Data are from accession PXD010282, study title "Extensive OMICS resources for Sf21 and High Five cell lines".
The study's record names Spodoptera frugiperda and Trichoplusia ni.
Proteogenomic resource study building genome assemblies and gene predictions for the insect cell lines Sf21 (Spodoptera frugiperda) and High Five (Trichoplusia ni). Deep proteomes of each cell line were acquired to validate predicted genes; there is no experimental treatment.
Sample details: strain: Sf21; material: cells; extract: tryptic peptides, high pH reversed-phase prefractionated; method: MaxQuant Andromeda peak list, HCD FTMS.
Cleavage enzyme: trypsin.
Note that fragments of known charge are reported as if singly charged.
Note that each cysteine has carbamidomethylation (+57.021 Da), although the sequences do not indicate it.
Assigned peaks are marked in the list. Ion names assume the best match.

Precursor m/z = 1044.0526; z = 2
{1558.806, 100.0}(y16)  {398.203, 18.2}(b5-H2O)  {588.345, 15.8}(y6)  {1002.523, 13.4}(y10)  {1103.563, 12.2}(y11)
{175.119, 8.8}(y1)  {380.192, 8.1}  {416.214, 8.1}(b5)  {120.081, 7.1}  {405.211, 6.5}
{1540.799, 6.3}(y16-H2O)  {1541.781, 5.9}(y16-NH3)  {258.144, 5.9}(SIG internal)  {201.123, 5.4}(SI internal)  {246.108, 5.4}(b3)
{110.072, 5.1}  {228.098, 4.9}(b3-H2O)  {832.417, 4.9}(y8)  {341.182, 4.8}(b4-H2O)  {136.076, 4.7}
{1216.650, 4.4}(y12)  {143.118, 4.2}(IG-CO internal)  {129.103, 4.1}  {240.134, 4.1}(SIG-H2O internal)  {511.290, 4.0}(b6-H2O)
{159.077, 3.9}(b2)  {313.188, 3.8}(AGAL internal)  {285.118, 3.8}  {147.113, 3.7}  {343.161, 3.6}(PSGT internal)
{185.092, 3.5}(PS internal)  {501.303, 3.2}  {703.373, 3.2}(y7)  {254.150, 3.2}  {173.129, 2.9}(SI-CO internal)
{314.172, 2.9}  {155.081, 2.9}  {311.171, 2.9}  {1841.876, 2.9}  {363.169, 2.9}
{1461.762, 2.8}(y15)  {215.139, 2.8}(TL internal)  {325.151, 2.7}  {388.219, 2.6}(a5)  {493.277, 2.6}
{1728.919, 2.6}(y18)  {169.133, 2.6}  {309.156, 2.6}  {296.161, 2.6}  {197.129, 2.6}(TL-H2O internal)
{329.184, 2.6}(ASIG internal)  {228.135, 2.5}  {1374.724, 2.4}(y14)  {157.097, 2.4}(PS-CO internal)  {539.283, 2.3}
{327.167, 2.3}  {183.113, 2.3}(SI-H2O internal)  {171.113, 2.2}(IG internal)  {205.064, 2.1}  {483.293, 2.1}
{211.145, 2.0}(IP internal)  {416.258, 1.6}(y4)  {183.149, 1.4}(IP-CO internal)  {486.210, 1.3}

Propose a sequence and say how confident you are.
SASIGIPSGTLTGLEDTAGALR
Confidence in the match: 99%